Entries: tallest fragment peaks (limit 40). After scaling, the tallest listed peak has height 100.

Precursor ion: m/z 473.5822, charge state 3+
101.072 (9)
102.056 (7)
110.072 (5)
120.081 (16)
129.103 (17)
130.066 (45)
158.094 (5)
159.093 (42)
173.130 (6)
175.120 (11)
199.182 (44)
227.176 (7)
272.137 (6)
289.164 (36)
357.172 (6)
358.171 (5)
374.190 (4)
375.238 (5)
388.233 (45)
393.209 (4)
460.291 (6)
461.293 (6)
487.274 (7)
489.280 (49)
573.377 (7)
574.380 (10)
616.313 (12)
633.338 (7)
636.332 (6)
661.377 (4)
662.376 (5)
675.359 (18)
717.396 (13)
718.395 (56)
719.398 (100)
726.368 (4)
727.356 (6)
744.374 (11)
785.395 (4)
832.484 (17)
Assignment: KMNLEQWTVGGR
Confidence: secure
Alternative assignments: -
Mods: none; Formula: C61H99N19O18S; Monoisotopic mass: 1417.7136 Da; Error: +7.8 ppm; Intensity explained: 40%; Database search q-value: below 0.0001; Source protein: Na+/solute symporter (DEACI_0804, A0A8S0Y034); Species: Acididesulfobacillus acetoxydans; Residues whose order the peaks leave open: K1-N3
Marked peaks: 101.072: imm(Q), 102.056: imm(E), 158.094: y1-NH3, 159.093: imm(W), 175.120: y1, 272.137: y3-NH3, 289.164: y3, 374.190: b3, 388.233: y4, 393.209: y7-H2O²⁺, 487.274: b4, 489.280: y5, 616.313: b5, 675.359: y6, 726.368: b6-H2O, 744.374: b6

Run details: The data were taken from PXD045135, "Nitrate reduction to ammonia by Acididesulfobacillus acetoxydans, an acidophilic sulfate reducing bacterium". This sample is of Acididesulfobacillus acetoxydans origin. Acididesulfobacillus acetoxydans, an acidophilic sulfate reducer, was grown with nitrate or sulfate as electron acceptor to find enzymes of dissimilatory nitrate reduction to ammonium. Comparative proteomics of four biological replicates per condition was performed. Recorded for this sample: strain: DSM 29876; material: cells; medium: anoxic basal medium with glycerol and yeast extract; time: mid-exponential phase; treatment: nitrate as electron acceptor (20 mM nitrate). The digesting enzyme was trypsin. Setup: Orbitrap Exploris 480, HCD.